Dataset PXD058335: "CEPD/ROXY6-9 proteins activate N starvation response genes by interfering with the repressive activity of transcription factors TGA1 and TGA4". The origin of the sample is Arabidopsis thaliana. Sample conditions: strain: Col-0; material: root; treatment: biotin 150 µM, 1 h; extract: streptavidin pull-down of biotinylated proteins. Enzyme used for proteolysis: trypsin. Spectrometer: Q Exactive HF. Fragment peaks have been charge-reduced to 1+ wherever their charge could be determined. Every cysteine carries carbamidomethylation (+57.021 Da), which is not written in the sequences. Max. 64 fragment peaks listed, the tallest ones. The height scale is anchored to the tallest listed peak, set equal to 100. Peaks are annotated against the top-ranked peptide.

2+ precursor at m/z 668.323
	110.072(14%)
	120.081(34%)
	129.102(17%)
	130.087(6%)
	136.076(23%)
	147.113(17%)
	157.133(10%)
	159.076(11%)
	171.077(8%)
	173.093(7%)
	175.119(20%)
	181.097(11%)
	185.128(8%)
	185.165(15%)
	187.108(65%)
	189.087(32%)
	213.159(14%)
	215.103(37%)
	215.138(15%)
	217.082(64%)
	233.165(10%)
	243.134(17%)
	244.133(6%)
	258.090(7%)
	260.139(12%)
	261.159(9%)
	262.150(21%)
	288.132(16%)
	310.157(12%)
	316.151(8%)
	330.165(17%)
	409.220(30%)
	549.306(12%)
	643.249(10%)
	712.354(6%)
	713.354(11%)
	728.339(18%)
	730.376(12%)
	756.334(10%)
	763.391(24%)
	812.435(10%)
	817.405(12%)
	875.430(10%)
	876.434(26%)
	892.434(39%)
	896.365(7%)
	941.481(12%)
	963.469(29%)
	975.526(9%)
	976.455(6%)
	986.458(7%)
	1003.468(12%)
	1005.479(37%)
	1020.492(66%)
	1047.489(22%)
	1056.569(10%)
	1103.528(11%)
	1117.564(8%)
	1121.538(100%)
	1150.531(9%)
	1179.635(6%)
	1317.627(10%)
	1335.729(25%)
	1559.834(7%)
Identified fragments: {"y(1) +R": 175.119, "y(2) +S": 262.150, "y(3) +F": 409.220, "y(4) +K[Biotin]": 763.391, "y(5) +E": 892.434, "y(6) +A": 963.469, "y(7) +G": 1020.492, "y(8) +T": 1121.538, "b(2) +DV": 215.103, "b(3) +T": 316.151, "y(7)-NH3": 1003.468, "y(8)-H2O": 1103.528, "a(2)": 187.108, "int. TG": 159.076, "imm F": 120.081}
Best hit: DVTGAEK[Biotin]FSR
Reliability: high, 90%
Modifications: biotinylation on K7
Chemical formula: C57H90N16O19S
Calculated monoisotopic mass: 1334.6289 Da
Explained intensity: 43%
Bond coverage: 8 of 9
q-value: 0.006
Neutral mass: 1334.631 Da
Residues the ladder does not order: D1-V2